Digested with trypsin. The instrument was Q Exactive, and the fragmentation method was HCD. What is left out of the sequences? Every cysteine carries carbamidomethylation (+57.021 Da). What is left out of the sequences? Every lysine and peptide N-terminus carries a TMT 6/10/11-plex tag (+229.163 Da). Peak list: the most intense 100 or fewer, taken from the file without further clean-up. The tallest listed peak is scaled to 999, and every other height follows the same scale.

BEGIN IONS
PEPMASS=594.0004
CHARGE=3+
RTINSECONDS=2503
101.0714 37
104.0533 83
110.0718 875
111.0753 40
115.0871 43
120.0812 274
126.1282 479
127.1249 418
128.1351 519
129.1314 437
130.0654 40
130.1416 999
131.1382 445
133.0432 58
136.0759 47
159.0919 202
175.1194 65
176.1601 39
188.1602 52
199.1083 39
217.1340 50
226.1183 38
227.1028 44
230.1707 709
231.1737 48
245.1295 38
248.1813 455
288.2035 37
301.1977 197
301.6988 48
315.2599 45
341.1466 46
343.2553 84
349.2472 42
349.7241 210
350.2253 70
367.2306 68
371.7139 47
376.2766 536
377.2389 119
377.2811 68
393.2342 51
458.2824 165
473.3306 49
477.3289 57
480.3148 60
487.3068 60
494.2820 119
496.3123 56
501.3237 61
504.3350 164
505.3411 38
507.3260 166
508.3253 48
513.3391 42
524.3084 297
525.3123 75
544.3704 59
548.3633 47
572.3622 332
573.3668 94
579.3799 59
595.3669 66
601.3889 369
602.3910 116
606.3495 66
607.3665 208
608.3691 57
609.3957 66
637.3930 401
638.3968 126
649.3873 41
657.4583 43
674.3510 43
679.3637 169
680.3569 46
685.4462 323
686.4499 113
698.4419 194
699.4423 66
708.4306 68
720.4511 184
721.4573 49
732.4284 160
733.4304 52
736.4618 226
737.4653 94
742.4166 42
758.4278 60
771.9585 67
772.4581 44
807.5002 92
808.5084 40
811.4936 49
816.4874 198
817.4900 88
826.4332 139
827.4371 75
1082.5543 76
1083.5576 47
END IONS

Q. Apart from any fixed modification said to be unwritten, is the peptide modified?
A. No modifications to list.

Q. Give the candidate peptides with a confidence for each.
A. FFIVACDPPQK [secure, 99%]

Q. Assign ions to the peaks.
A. Imm-Q at 101.07 | Imm-F at 120.08 | reporter at 126.13 | reporter at 127.12 | reporter at 128.14 | reporter at 129.13 | reporter at 130.14 | reporter at 131.14 | Imm-C(cam) at 133.04 | cleaved tag at 230.17 | cleaved tag isotope at 231.17 | y3++ at 301.20 | y3++ isotope at 301.70 | a1 at 349.25 | y4++ at 349.72 | y4++ isotope at 350.23 | y1 at 376.28 | b1 at 377.24 | y1 isotope at 377.28 | y2-NH3 at 487.31 | a2 at 496.31 | y2 at 504.34 | y2 isotope at 505.34 | b2 at 524.31 | b2 isotope at 525.31 | y3 at 601.39 | y3 isotope at 602.39 | a3 at 609.40 | b3 at 637.39 | b3 isotope at 638.40 | y4 at 698.44 | y4 isotope at 699.44 | b4 at 736.46 | b4 isotope at 737.47 | b5 at 807.50 | b5 isotope at 808.51 | b7 at 1082.55 | b7 isotope at 1083.56

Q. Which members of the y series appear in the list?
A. y1, y2, y3 and y4.

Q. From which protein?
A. Ribonuclease K6 (RNASE6, Q93091), residues 124 to 134.

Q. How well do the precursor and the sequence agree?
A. The m/z calculates to 594.0004, so the error is -0.1 ppm.